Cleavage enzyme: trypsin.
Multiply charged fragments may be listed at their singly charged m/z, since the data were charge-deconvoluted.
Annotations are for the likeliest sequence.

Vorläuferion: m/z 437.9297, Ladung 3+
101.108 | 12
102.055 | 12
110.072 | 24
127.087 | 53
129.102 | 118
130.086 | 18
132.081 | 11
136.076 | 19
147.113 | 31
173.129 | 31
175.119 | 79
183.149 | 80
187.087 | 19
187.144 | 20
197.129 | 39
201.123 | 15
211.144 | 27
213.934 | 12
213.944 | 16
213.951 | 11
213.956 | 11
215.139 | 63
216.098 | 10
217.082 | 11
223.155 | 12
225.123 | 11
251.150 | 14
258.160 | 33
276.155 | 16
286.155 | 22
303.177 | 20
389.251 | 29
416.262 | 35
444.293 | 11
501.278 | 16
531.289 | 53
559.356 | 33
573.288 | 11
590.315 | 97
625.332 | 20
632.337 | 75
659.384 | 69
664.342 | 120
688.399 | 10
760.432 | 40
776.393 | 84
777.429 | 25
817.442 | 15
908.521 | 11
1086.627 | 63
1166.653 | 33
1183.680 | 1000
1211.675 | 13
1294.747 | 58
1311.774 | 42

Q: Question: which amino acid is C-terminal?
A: Arginine, R.

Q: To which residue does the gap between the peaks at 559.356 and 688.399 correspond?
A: The gap amounts to 129.043; the matching residue is glutamate (E) at residue mass 129.043.

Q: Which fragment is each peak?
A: [(175.119, "y1 +R"), (389.251, "y3 +LT"), (559.356, "y5 +GL"), (688.399, "y6 +E"), (817.442, "y7 +E"), (1086.627, "y9 +LR"), (1183.680, "y10 +P"), (1166.653, "y10-NH3"), (101.108, "a1"), (1311.774, "prec"), (183.149, "int(PL-CO)"), (187.144, "int(LT-CO)"), (197.129, "int(LT-H2O)"), (211.144, "int(PL)"), (215.139, "int(LT)"), (625.332, "int(PLREE)"), (102.055, "E immonium")]

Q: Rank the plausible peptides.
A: KPLREEGLLTR
Confidence: almost certain, 99%

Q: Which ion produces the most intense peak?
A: m/z 1183.680 is due to y10, that is, the last 10 residues (PLREEGLLTR), charge 1+.

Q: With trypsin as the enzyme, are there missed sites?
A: The enzyme failed to cut after R4, giving a count of 1.